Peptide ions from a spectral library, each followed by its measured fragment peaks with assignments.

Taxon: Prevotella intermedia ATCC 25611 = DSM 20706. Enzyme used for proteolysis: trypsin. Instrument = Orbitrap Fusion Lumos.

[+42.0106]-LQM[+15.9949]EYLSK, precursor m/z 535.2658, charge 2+
-----
> 84.081, 7 imm(K-17)
> 86.097, 20 imm(L/I)
> 101.071, 6 imm(Q)
> 110.072, 5
> 110.097, 5
> 120.081, 15
> 128.108, 100 a1
> 129.103, 21 y1-18
> 130.066, 3
> 130.087, 10 y1-17
> 136.077, 11 imm(Y)
> 146.097, 6
> 147.114, 19 y1
> 155.119, 39
> 159.093, 6
> 170.060, 4
> 173.130, 16
> 175.120, 4
> 187.145, 8
> 216.135, 5 y2-18
> 226.156, 4
> 227.177, 3
> 234.146, 33 y2
> 238.157, 7
> 244.167, 18
> 245.097, 6
> 249.125, 6
> 249.161, 4
> 256.168, 4 a2
> 258.110, 6
> 258.162, 7
> 259.076, 4 internal-M[+15.9949]E-18
> 259.182, 11
> 266.152, 16 b2-18
> 277.087, 7 internal-M[+15.9949]E
> 284.162, 10 b2
> 287.177, 4
> 347.232, 15 y3
> 388.120, 4
> 431.197, 4 b3
> 440.152, 11 internal-M[+15.9949]EY
> 448.715, 7 y7-18(2+)
> 485.752, 6
> 503.805, 5
> 510.296, 8 y4
> 542.232, 3 b4-18
> 551.183, 4
> 621.326, 4 y5-18
> 631.294, 5
> 639.339, 13 y5
> 667.320, 9
> 696.350, 4
> 714.354, 7
> 722.378, 32 y6-64
> 781.367, 7
> 783.377, 11
> 786.376, 44 y6
> 795.394, 7
> 826.506, 5
> 833.412, 14
> 850.436, 8 y7-64
> 897.411, 11 y7-17
> 914.435, 12 y7
> 924.442, 4
-----
Probability correct: 90%